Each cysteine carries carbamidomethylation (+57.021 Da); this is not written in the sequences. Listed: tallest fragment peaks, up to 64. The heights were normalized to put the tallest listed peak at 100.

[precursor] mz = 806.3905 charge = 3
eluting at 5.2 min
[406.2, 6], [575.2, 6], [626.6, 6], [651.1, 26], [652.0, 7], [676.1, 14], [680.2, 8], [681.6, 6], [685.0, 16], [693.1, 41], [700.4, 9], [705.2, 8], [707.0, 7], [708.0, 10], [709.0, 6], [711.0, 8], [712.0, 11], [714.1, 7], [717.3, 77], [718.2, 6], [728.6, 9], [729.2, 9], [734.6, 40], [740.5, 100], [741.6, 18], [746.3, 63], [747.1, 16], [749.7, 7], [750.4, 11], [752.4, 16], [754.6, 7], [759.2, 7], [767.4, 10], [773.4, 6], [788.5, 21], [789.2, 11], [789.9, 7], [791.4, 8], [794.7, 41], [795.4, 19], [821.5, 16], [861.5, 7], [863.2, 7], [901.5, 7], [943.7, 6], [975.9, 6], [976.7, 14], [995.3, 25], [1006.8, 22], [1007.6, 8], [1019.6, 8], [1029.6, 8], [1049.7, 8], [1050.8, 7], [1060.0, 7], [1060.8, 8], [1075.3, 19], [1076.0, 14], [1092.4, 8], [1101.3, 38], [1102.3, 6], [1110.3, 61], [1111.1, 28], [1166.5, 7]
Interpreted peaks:
y(3) +HSY: 406.2
y(6) +SSI: 693.1
y(7) +K: 821.5
y(9) +LD: 1049.7
y(11)^2+ +SD: 626.6
y(17)^2+: 995.3
y(19)^2+ +TE: 1110.3
y(19)^3+: 740.5
b(8): 901.5
b(9) +Q: 1029.6
b(10) +H: 1166.5
b(12)^2+ +SD: 685.0
b(15)^2+ +LDK: 863.2
b(18)^2+ +SSI: 1006.8
b(19)^2+ +H: 1075.3
b(19)^3+: 717.3
b(20)^3+ +S: 746.3
b(12)-18^2+: 676.1
y(9) iso1: 1050.8
Candidate: VVTESQKEQHSDLDKSSIHSY
Match probability: 99%
Modified residues: none; Molecular formula: C102H161N29O39; Theoretical neutral mass: 2416.1506 Da; Error: -0.4 ppm; Matched intensity: 48%; Cleavages seen: 11 of 20; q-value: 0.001; From protein: Peripherin (Prph, P15331); Position in protein: 455-475; Taxon: Mus musculus; Neutral mass: 2416.150 Da; Residues whose order the peaks leave open: T3-E4, S5-E8, S11-D12, L13-D14, S16-I18

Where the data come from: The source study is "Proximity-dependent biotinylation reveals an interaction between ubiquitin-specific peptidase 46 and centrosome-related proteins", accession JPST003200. Organism(s): Mus musculus. The sample: strain: Neuro2a; material: cells; treatment: biotin; extract: streptavidin pull-down, SDS-PAGE gel slice, in-gel trypsin digest; method: nanoLC C18, LTQ-Orbitrap Velos Pro, data-dependent CID. Proteolytic enzyme: trypsin. The fragment scans are low resolution (about ±0.5 m/z).